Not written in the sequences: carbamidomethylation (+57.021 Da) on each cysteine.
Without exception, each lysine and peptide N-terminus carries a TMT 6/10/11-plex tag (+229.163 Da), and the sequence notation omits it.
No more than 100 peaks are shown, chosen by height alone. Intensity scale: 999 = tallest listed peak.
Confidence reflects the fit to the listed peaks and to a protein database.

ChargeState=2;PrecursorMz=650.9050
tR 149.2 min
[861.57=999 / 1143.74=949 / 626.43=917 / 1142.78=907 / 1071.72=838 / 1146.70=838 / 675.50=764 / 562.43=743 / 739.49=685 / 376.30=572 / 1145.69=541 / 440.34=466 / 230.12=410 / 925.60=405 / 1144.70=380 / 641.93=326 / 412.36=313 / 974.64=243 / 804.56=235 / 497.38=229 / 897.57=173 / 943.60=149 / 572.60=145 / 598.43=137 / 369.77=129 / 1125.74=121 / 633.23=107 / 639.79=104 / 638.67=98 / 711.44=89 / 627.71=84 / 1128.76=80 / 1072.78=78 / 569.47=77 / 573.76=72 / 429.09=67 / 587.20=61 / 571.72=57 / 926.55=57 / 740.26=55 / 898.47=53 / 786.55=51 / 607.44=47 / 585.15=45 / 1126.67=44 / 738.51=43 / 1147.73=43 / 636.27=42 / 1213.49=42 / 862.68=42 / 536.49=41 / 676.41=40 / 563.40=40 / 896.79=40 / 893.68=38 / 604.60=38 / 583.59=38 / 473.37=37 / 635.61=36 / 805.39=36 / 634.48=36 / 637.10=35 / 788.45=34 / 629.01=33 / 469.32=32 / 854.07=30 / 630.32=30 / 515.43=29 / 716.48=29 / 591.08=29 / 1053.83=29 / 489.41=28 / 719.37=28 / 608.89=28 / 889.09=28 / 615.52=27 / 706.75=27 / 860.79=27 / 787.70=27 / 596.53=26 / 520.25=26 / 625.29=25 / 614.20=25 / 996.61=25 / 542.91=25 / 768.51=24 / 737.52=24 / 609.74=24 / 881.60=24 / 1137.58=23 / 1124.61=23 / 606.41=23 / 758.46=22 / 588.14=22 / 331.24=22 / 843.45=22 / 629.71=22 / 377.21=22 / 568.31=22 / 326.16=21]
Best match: PLGELWK
Estimated confidence: 99%
PTMs: only the fixed ones; Formula: C57[13C]8H103N11[15N]2O14; Precursor mass error: -0.2 ppm; Matched intensity: 49%; Taxon: Homo sapiens; Observed mass: 1299.795 Da; Residues whose order the peaks leave open: none
Marked peaks:
376.30 → y1
377.21 → y1+i
412.36 → a2
440.34 → b2
469.32 → a3
497.38 → b3
562.43 → y2
563.40 → y2+i
598.43 → a4
626.43 → b4
641.93 → parent-H2O²⁺
675.50 → y3
676.41 → y3+i
711.44 → a5
739.49 → b5
786.55 → y4-H2O
787.70 → y4-H2O+i
804.56 → y4
805.39 → y4+i
843.45 → y5-H2O
861.57 → y5
862.68 → y5+i
897.57 → a6
925.60 → b6
926.55 → b6+i
974.64 → y6

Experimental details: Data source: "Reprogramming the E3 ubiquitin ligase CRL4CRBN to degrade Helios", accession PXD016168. The sample is from Homo sapiens. Experimental condition: run type: fraction series; strain: Jurkat; material: cells; health: T-cell acute lymphoblastic leukemia cell line; time: 4 hours; tmt channels: vehicle (DMSO) x3, ALV1 1 µM, ALV2 1 µM; fraction: 22. Proteins were subjected to digestion with trypsin. Fragmentation was carried out by CID, with Orbitrap Fusion Lumos as the instrument. Fragment tolerance: 0.5 m/z.